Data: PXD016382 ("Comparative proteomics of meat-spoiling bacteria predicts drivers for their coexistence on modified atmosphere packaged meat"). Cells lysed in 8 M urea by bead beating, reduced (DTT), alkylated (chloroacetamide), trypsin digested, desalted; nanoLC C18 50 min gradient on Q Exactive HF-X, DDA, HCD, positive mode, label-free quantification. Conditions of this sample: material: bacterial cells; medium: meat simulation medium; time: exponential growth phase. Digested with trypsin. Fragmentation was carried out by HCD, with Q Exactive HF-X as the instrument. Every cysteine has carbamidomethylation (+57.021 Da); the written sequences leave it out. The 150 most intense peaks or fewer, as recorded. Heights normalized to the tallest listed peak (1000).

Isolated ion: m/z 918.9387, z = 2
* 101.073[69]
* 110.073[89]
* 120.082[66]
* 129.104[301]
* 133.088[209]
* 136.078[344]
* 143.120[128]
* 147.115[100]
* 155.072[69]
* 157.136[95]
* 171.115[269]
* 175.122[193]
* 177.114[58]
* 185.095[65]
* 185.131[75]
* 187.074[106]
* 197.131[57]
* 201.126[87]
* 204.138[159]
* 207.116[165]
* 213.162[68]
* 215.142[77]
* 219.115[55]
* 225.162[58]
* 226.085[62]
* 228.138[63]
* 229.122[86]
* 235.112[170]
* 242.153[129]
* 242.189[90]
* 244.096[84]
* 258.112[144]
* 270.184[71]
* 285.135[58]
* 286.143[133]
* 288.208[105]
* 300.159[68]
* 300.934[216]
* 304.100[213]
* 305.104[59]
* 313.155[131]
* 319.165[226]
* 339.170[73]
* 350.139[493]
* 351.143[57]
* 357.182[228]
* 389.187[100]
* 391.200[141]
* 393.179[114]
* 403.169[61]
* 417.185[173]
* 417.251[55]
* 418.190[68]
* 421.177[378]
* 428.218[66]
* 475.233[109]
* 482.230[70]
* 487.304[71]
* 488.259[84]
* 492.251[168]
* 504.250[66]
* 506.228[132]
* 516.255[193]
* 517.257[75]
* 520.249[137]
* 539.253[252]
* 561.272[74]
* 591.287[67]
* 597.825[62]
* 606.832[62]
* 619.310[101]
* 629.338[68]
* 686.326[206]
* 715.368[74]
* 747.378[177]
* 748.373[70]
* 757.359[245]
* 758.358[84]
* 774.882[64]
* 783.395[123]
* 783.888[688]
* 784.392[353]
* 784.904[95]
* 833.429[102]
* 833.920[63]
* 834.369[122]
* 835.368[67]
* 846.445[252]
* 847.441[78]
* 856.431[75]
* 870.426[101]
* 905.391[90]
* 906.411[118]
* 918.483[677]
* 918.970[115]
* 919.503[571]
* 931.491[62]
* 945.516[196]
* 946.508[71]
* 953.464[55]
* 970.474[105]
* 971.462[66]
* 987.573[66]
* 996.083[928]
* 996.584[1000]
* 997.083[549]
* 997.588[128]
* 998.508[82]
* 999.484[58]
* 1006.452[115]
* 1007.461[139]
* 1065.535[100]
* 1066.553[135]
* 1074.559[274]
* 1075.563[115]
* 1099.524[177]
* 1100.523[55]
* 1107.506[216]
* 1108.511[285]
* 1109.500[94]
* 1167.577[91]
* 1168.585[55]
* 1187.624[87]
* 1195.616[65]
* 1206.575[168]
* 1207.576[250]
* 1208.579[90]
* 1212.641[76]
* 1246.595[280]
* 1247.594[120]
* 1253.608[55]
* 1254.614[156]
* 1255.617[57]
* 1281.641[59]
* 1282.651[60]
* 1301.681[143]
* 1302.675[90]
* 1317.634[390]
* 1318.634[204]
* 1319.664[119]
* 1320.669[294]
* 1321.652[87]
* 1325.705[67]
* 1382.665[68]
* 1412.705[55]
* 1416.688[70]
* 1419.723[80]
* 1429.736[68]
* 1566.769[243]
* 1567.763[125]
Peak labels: y1 (147.115); y2 (204.138); y3 (319.165); y4 (482.230); y5 (539.253); y6 (686.326); y7 (757.359); y8 (856.431); y9 (970.474); y10 (1099.524); y11 (1246.595); y12 (1317.634); y13 (1416.688); b2 (235.112); b3 (350.139); b4 (421.177); b5 (520.249); b6 (591.287); y1-H2O (129.104); b4-H2O (403.169); a2 (207.116); a5 (492.251); internal AVA (242.153); internal ADA (258.112); internal DAV (286.143); internal ADAV (357.182); imm(F) (120.082); imm(Y) (136.078); b3 13C (351.143); y7 13C (758.358); y10 13C (1100.523); y11 13C (1247.594); y12 13C (1318.634)
Peptide: YADAVAFENVAFGYN[Deamidated]GK
Certainty: confident
Mods: deamidation on N15 | Calculated monoisotopic mass: 1835.8366 Da | Backbone bonds with an ion: 15 of 16 | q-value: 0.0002 | Protein's organism: Brochothrix thermosphacta | Neutral mass: 1835.863 Da